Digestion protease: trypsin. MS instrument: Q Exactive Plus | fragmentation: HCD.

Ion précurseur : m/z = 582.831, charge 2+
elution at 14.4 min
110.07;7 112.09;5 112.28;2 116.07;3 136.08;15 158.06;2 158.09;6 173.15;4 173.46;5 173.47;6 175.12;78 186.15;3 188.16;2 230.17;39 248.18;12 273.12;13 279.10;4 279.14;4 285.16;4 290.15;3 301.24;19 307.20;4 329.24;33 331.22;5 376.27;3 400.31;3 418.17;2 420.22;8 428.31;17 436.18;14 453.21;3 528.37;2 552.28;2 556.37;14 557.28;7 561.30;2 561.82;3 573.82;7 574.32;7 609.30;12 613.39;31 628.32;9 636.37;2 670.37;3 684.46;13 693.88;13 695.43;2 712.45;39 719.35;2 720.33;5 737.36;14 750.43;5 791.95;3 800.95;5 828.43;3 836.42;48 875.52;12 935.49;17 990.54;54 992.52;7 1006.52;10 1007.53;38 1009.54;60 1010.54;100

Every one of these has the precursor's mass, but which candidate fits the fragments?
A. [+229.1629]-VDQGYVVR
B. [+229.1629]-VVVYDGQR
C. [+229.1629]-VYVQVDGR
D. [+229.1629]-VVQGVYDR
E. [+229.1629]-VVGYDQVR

The answer is [+229.1629]-VVQGVYDR, option D. The number of matched b and y ions is 4 for A, 6 for B, 4 for C, 14 for D and 6 for E.

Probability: 99%
Annotated peaks: y1 = 175.12, b7 = 990.54, y7 = 836.42, b5 = 712.45, cleaved tag = 230.17, b1 = 329.24, b4 = 613.39, a1 = 301.24, b2 = 428.31, imm Y = 136.08, y3-NH3 = 436.18, y6 = 737.36, b3 = 556.37, y2-NH3 = 273.12, a5 = 684.46, y5 = 609.30, b6 = 875.52, precursor-NH3²⁺ = 574.32, precursor-H2O²⁺ = 573.82, y1-NH3 = 158.09, imm R-NH3 = 112.09, y6-NH3 = 720.33, YD internal = 279.10, VQG internal = 285.16, a2 = 400.31, y2 = 290.15, y3 = 453.21, b5-NH3 = 695.43, a3 = 528.37, y4 = 552.28, y6-H2O = 719.35